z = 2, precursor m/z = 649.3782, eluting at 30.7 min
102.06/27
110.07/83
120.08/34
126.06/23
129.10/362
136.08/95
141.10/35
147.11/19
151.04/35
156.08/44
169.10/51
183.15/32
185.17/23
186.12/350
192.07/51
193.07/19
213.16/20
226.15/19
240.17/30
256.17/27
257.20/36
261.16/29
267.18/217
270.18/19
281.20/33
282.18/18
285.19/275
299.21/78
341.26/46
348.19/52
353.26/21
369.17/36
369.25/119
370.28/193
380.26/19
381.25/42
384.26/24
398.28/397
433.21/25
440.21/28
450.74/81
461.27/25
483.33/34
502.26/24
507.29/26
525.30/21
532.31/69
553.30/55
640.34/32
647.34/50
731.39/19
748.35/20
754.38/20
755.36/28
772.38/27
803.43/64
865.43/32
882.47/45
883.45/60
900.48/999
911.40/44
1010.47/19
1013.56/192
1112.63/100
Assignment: GKVLPGVDALSNK
Confidence: 99%
Molecular formula: C57H100N16O18; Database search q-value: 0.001; Protein: Phosphoglycerate kinase (LOC103510946, A0A1S3D5F9); Position in protein: 403-415; Species: Diaphorina citri; Precursor neutral mass: 1296.742 Da
Marked peaks:
y1-H2O: 129.10
y1: 147.11
b2-NH3: 169.10
int(VL-CO): 185.17
b2: 186.12
int(VL): 213.16
a3: 257.20
y2: 261.16
b3-H2O: 267.18
b3: 285.19
int(KVL): 341.26
y3: 348.19
int(PGVD): 369.17
a4: 370.28
b4-H2O: 380.26
b4-NH3: 381.25
b4: 398.28
int(PGVDA): 440.21
y9(2+): 450.74
y4: 461.27
y10(2+): 507.29
y5: 532.31
int(PGVDAL): 553.30
y6: 647.34
y8: 803.43
y9-H2O: 882.47
y9-NH3: 883.45
y9: 900.48
y10: 1013.56
y11: 1112.63

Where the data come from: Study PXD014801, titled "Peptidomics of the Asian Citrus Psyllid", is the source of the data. The sample was taken from Diaphorina citri. The analysis was done without digesting the sample with a protease. Acquisition was done on Orbitrap Fusion Lumos.